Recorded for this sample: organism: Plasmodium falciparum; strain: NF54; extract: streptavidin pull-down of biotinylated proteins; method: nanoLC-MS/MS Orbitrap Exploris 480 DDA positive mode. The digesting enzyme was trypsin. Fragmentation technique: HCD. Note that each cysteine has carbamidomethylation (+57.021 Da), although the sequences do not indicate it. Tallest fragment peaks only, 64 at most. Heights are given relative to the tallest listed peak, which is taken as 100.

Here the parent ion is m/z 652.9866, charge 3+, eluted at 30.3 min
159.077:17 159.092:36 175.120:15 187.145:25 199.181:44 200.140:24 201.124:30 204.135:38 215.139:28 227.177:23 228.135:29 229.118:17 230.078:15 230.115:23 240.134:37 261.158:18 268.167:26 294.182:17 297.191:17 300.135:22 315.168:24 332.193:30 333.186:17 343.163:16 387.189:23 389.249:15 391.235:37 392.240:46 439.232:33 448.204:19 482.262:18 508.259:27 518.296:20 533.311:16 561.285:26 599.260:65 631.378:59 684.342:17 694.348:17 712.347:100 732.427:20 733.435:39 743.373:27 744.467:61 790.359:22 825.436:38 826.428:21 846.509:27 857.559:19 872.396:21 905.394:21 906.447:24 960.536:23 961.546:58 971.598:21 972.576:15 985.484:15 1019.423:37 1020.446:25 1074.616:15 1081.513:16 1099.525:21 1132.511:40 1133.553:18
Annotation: 204.135 (y2); 448.204 (y4); 561.285 (y5); 790.359 (y7); 905.394 (y8); 1019.423 (y9); 1132.511 (y10); 439.232 (b4); 599.260 (b5); 300.135 (b5²⁺); 712.347 (b6); 825.436 (b7); 315.168 (y3-H2O); 343.163 (LND internal)
Peptide: HSTICIILNDNDLDEGK
Reliability: 0.99
Modified residues: only the fixed ones
Chemical formula: C81H133N23O31S
Calculated mass: 1955.9259 Da
Share of listed intensity explained: 28%
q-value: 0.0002
Residues whose order the peaks leave open: H1-I4, N11-D12, D14-E15, G16-K17